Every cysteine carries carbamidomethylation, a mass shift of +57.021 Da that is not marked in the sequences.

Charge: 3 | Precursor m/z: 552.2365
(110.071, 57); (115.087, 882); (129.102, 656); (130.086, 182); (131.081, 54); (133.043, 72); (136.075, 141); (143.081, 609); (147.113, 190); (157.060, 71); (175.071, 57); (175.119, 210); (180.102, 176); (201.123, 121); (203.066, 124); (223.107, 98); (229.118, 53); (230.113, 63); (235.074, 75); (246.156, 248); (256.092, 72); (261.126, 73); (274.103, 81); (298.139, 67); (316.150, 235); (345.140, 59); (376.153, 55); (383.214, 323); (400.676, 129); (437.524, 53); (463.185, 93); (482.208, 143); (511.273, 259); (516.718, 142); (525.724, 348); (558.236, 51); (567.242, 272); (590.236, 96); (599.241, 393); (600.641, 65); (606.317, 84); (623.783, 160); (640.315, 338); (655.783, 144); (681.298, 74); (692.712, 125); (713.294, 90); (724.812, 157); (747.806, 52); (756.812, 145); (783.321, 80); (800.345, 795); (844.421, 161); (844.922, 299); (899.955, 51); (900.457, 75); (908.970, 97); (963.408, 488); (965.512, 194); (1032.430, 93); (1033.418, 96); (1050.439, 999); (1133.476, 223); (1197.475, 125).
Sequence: AASDLM(ox)SYCEQHAR (high)
Chemical formula: C66H103N21O25S2
Theoretical neutral mass: 1653.6875 Da
Bonds covered: 12 of 13
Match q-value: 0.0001
From protein: Guanine nucleotide-binding protein G(I)/G(S)/G(O) subunit gamma-7 (GNG7, O60262)
Taxon: Homo sapiens
Observed mass: 1653.688 Da
Order not shown by the fragments: none
Explained peaks: 110.071 is imm. H, 115.087 is a2, 133.043 is imm. C(cam), 136.075 is imm. Y, 143.081 is b2, 175.071 is internal SD-CO, 175.119 is y1, 201.123 is internal DL-CO, 203.066 is internal SD, 229.118 is internal DL, 230.113 is b3, 235.074 is internal M(ox)S, 246.156 is y2, 256.092 is internal ASD-H2O, 261.126 is internal LM(ox), 274.103 is internal ASD, 298.139 is internal SDL-H2O, 316.150 is internal SDL, 345.140 is b4, 376.153 is internal DLM(ox), 383.214 is y3, 400.676 is y6++, 463.185 is internal SDLM(ox), 482.208 is y7++, 511.273 is y4, 516.718 is y8-H2O++, 525.724 is y8++, 567.242 is y9-CH4SO++, 590.236 is y9-H2O++, 599.241 is y9++, 623.783 is y10-CH4SO++, 640.315 is y5, 655.783 is y10++, 681.298 is y11-CH4SO++, 713.294 is y11++, 724.812 is y12-CH4SO++, 747.806 is y12-H2O++, 756.812 is y12++, 783.321 is y6-NH3, 800.345 is y6, 963.408 is y7, 1032.430 is y8-H2O, 1033.418 is y8-NH3, 1050.439 is y8, 1133.476 is y9-CH4SO, 1197.475 is y9

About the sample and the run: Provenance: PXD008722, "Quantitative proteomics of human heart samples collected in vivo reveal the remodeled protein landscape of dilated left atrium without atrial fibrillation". The sample was taken from Homo sapiens. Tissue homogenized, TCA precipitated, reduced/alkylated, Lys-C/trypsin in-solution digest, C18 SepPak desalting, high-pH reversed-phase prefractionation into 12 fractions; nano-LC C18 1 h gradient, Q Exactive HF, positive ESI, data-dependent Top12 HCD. Conditions of this sample: material: right atrium biopsy; clinical group: mitral valve regurgitation; fraction: 4. Proteins were proteolysed with trypsin. Fragmentation method: HCD.